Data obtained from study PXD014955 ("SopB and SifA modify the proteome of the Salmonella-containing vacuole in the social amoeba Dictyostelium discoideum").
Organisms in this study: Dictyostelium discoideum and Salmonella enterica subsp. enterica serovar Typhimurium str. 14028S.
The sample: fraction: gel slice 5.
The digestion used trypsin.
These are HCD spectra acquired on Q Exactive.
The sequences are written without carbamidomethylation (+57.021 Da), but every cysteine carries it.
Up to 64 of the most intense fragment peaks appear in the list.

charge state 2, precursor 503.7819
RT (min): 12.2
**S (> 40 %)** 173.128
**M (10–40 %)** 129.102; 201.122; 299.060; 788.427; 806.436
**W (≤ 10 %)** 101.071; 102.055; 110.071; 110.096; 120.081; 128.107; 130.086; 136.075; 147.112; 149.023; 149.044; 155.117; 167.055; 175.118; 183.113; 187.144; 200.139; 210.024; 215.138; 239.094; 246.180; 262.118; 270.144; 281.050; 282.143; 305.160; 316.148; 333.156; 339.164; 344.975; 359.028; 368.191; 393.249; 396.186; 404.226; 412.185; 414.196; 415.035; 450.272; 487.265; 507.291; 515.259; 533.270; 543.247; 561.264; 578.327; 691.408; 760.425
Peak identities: {"147.112": "y1 +K", "246.180": "y2 +V", "393.249": "y3 +F", "450.272": "y4 +G", "507.291": "y5 +G", "578.327": "y6 +A", "691.408": "y7 +L", "806.436": "y8 +S[+27.9949]", "201.122": "b2 +TV", "316.148": "b3 +S[+27.9949]", "129.102": "y1-H2O", "130.086": "y1-NH3", "788.427": "y8-H2O", "183.113": "b2-H2O", "173.128": "a2", "262.118": "int GGF", "333.156": "int AGGF", "120.081": "F immonium"}
Match: TVS[+27.9949]LAGGFVK [90%]
Formula: C46H75N11O14; Monoisotopic mass: 1005.5495 Da; Bonds covered: 8 of 9; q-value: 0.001; From protein: Coronin-A (corA, P27133); Measured neutral mass: 1005.549 Da; Residues the ladder does not order: T1-V2